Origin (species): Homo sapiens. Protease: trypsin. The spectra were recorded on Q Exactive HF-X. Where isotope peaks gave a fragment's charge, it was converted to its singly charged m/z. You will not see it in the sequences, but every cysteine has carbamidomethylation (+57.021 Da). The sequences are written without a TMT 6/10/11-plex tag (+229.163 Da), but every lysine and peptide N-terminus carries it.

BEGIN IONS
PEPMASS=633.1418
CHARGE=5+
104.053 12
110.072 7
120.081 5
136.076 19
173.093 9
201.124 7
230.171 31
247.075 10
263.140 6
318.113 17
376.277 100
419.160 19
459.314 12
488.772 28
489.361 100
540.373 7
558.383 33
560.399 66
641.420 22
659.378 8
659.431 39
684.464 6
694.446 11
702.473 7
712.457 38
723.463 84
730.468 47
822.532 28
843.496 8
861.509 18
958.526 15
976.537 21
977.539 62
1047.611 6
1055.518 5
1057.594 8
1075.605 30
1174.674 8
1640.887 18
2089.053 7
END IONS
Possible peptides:
1. ACVVHGSDLKDMTSEQLDDILK - 90%
Mods: only the fixed ones | Mass error: +0.3 ppm | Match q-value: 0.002 | Precursor neutral mass: 3160.673 Da | Residues the ladder does not order: A1-V4, H5-D8, L9-D11, M12-E15, Q16-I20
Matched peaks: 489.361 y2 | 376.277 y1 | 230.171 whole tag | 1640.887 b11 | 104.053 imm(M) | 659.378 b4 | 110.072 imm(H) | 2089.053 b15 | 1055.518 b8